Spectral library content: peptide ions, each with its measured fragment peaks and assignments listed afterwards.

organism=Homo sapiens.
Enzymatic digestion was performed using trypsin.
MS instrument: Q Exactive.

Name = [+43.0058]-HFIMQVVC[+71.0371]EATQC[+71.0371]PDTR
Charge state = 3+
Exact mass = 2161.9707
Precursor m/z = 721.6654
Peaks
(56.050,4)
(70.066,33) immonium P
(71.410,3)
(71.418,5)
(72.081,79) immonium V
(74.061,5) immonium T
(84.045,11) immonium E-18
(84.081,7)
(86.097,100) immonium L/I
(87.056,4)
(89.060,4)
(101.071,18) immonium Q
(102.055,11) immonium E
(104.017,5)
(104.053,7) immonium M
(109.102,5)
(110.071,10) immonium H
(120.081,26) immonium F
(129.102,10)
(130.032,5)
(130.086,5)
(136.076,11)
(147.059,18)
(147.113,8)
(155.082,4) int(AT-18)
(157.134,4)
(159.092,7)
(173.092,4) int(AT)
(173.128,9)
(175.119,13) y1
(181.072,6) b1
(183.149,10)
(185.165,5)
(199.071,5)
(200.139,2) int(QV-28)
(201.124,9)
(211.143,6)
(212.066,4)
(213.160,2)
(215.138,5)
(228.135,10) int(QV)
(229.117,3)
(230.076,10)
(233.164,4)
(242.149,5)
(243.131,3)
(244.129,17)
(276.166,21) y2
(285.155,5)
(298.141,3)
(304.095,7) int(C[+71.0371]E)
(312.178,6)
(328.140,10) b2
(375.131,5) int(C[+71.0371]EA)
(441.226,6) b3
(459.219,5)
(488.246,14) y4
(572.265,8) b4
(634.342,11)
(662.290,10) y5
(700.321,9) b5
(790.347,3) y6
(799.387,6) b6
(860.494,6)
END
Posterior probability: 90%

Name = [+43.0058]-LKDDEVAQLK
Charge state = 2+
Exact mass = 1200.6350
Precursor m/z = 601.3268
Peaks
(60.045,3)
(70.066,25)
(72.081,14) immonium V
(84.045,5) immonium E-18
(84.081,38) immonium K-17
(86.097,100) immonium L/I
(87.056,4)
(101.071,8) immonium Q
(102.055,4) immonium E
(104.053,4)
(110.071,10)
(115.086,3)
(120.081,5)
(127.086,24)
(129.102,50) a1
(130.086,9) y1-17
(131.118,3)
(136.075,17)
(147.112,20) y1
(157.097,8) b1
(171.112,4) int(VA)
(175.119,16)
(185.165,6)
(187.071,5)
(200.102,6) int(AQ)
(200.139,4)
(201.123,10) int(EV-28)
(207.112,7)
(213.160,3)
(226.118,3)
(229.117,6) int(EV)
(240.170,7)
(242.149,3) int(QL)
(242.185,7) y2-18
(244.165,4)
(251.151,4)
(253.128,4)
(258.145,3)
(260.196,11) y2
(268.165,9) b2-17
(270.181,3)
(285.191,7) b2
(299.171,5) int(VAQ)
(309.155,4)
(315.206,10)
(327.203,3)
(332.192,7)
(342.203,6)
(360.103,3) int(DDE)
(383.192,4) b3-17
(445.276,10)
(459.292,9) y4
(489.239,6)
(500.782,5)
(558.361,16) y5
(584.345,4)
(701.394,11)
(732.406,4)
(917.456,7) y8
(957.556,6)
(1045.568,3)
(1087.571,4)
(1143.631,5)
(1158.656,4)
END
Posterior probability: 85%

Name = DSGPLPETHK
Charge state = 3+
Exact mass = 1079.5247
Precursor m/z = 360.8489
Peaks
(57.070,11)
(59.050,7)
(70.029,3)
(70.066,100) immonium P
(71.086,14)
(71.198,3)
(71.521,6)
(74.061,8) y1^2+
(84.045,7) immonium E-18
(84.081,52) immonium K-17
(85.102,11)
(86.097,76) immonium L/I
(88.040,36) a1
(102.055,10) immonium E
(110.071,33) immonium H
(115.050,7)
(115.086,3)
(119.082,12)
(120.081,14)
(127.087,25) int(GP-28)
(129.102,42) y1-18
(130.050,19)
(130.086,15) y1-17
(136.076,6)
(139.051,4)
(143.155,21)
(145.050,3)
(145.061,4) int(SG)
(147.113,20) y1
(149.104,9)
(155.081,48) int(GP)
(157.060,7)
(165.076,6)
(173.129,3)
(175.071,35) a2
(175.119,16)
(183.149,29) int(PL-28)
(185.056,10) b2-18
(203.066,8) b2
(211.144,11) int(PL)
(231.134,3)
(237.122,13)
(239.113,8) int(TH)
(240.098,4)
(240.171,4)
(242.077,7) b3-18
(242.114,4) int(SGP)
(244.166,4)
(249.098,3)
(252.099,5)
(266.161,6) y2-18
(266.915,3)
(268.166,3) int(GPL)
(284.171,7) y2
(284.925,10)
(341.217,11)
(357.141,7) b4
(385.218,10) y3
(465.209,7) int(PETH)
(483.218,6)
(514.262,5) y4
(593.310,19) y5-18
(611.314,71) y5
(821.451,4) y7
END
Posterior probability: 99%